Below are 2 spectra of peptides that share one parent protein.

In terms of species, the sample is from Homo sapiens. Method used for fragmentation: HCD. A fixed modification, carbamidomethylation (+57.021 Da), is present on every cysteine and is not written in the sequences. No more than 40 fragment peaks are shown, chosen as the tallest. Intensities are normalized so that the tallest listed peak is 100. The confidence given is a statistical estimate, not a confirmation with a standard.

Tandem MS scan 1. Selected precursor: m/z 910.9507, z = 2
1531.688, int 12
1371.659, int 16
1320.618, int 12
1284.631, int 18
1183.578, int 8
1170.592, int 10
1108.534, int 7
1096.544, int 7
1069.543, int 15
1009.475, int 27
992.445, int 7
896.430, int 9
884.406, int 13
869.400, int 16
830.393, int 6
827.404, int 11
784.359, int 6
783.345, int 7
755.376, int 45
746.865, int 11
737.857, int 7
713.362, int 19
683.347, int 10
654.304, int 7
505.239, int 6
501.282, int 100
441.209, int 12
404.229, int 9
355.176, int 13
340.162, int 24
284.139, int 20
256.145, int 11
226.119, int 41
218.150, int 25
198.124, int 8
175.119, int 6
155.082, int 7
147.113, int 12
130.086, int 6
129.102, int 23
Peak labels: y1 +K 147.113, y2 +A 218.150, y3 +W 404.229, y4 +P 501.282, y6 +PD 713.362, y7 +N 827.404, y10 +GGK 1069.543, y11 +T 1170.592, y12 +N 1284.631, y14++ +PQ 755.376, b11 1108.534, b13 +PD 1320.618, y1-H2O 129.102, y1-NH3 130.086, y14-NH3++ 746.865, int PQ-CO 198.124, int PQ 226.119, int PW-CO 256.145, int PW 284.139, int PQN 340.162, int PWA 355.176, int PQNT 441.209
Match: (-17.03)-QTVPQNTGGKNPDPWAK, 0.99

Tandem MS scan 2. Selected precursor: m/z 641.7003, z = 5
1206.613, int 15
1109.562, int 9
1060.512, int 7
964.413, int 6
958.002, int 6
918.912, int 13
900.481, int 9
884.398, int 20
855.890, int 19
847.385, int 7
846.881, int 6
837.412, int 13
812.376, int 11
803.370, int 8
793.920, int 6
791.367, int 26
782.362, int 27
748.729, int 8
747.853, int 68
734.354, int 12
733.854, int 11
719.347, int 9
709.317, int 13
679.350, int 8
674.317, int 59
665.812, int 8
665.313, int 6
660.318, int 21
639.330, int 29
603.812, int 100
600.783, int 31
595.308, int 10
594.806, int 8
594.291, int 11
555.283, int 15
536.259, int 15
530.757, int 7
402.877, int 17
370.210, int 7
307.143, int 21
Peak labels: y2 +CK 307.143, y5 +SSL 594.291, y6 +D 709.317, y7 +K 837.412, y10 +GSK 1109.562, y10++ 555.283, y11 +P 1206.613, y11++ 603.812, y11+++ 402.877, y12++ +A 639.330, y13++ +C 719.347, y15++ +EG 812.376, b8++ 536.259, b9++ +E 600.783, b10++ +F 674.317, b11++ +F 747.853, b12++ +S 791.367, b13++ +E 855.890, b14++ +G 884.398, b15++ +C 964.413, y11-H2O++ 594.806, y15-H2O++ 803.370, b10-H2O++ 665.313, b12-H2O++ 782.362, b13-H2O++ 846.881, int PGSK 370.210, y11-H2O++ 13C 595.308, b10-H2O++ 13C 665.812, b13-H2O++ 13C 847.385
Match: KINHCRFDEFFSEGCAPGSKKDSSLCK, 0.99

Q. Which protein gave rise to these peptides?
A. Serotransferrin (TF, P02787).

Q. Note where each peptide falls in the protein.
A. KINHCRFDEFFSEGCAPGSKKDSSLCK (489-515), QTVPQNTGGKNPDPWAK (555-571).

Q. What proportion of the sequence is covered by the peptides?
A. A total of 44 of 698 residues (6%).